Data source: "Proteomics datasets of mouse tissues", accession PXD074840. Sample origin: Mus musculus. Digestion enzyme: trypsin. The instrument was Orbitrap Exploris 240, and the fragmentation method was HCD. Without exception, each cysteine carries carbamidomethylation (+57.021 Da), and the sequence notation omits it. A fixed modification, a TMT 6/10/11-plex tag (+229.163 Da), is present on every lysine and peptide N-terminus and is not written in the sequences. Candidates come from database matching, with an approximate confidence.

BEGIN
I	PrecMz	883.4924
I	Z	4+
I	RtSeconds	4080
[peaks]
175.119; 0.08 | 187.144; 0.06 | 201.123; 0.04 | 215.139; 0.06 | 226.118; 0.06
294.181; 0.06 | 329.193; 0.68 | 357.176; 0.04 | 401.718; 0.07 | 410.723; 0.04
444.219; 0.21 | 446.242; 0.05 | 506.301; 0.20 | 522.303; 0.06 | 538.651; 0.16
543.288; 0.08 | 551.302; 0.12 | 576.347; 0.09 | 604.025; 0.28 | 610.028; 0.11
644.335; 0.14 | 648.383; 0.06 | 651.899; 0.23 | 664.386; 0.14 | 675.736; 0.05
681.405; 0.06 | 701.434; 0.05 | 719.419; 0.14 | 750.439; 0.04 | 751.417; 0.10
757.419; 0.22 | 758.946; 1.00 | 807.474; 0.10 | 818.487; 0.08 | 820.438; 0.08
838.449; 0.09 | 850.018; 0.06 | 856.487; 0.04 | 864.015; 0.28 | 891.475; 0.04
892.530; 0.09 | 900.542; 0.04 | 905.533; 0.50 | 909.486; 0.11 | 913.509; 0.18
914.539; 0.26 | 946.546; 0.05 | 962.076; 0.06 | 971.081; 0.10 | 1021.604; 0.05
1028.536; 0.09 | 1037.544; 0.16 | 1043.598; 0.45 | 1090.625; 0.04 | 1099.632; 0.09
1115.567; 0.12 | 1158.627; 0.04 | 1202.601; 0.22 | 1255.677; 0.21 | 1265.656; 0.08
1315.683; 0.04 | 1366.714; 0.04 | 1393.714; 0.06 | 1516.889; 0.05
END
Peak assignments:
175.119 y1 +R
329.193 y3 +GP
444.219 y4 +N[+0.9840]
543.288 y5 +V
644.335 y6 +T
757.419 y7 +L
856.487 y8 +V
913.509 y9 +G
1028.536 y10 +D
1115.567 y11 +S
1202.601 y12 +S
1315.683 y13 +L
651.899 b7++
701.434 b8++ +V
1516.889 b9 +D
758.946 b9++
506.301 b9+++
807.474 b10++ +P
538.651 b10+++
864.015 b11++ +L
576.347 b11+++
914.539 b12++ +T
610.028 b12+++
971.081 b13++ +I
1021.604 b14++ +T
681.405 b14+++
750.439 b9-NH3++
905.533 b12-H2O++
962.076 b13-H2O++
1099.632 b16-H2O++
187.144 LT-CO internal
201.123 SL internal
215.139 LT internal
Top hit: KYRIPADVDPLTITSSLSSDGVLTVN[+0.9840]GPR
Confidence: very high, 99%
Chemical formula: C150[13C]8H262N38[15N]2O50
Calculated mass: 3529.9398 Da
Precursor mass error: +0.2 ppm
Intensity explained: 65%
Bonds covered: 20 of 28
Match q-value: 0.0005
Organism: Mus musculus
Residues the ladder does not order: K1-D7, G27-P28